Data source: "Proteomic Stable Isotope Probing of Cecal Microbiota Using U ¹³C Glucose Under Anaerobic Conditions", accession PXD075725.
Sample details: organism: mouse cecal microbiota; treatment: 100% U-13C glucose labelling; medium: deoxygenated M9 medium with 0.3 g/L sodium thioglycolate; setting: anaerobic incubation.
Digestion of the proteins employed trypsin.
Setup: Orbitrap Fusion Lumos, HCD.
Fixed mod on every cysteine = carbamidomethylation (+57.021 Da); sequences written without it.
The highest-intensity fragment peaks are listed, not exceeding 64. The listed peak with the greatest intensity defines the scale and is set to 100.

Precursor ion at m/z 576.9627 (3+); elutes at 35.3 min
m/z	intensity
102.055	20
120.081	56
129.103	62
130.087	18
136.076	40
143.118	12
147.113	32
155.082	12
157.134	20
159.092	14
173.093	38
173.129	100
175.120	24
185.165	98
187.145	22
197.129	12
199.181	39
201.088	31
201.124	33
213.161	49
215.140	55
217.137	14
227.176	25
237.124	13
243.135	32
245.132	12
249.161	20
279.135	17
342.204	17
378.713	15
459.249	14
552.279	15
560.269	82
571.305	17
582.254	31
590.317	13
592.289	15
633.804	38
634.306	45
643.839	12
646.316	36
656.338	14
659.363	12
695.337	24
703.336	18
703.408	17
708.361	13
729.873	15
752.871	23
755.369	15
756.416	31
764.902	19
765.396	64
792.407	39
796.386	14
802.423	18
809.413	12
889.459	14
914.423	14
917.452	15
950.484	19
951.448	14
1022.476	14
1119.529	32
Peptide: AEIEKIECPSLFHR (0.99)
Modified residues: only the fixed ones | Chemical formula: C76H121N21O23S | Monoisotopic mass: 1727.8665 Da | Bonds covered: 8 of 13
Peak labels:
ion	m/z
Imm-E	102.055
Imm-F	120.081
a2	173.093
y1	175.120
b2	201.088
y6²⁺	378.713
y3	459.249
b5	571.305
y10²⁺	643.839
y5	659.363
y11²⁺	708.361
y6	756.416
y12²⁺	764.902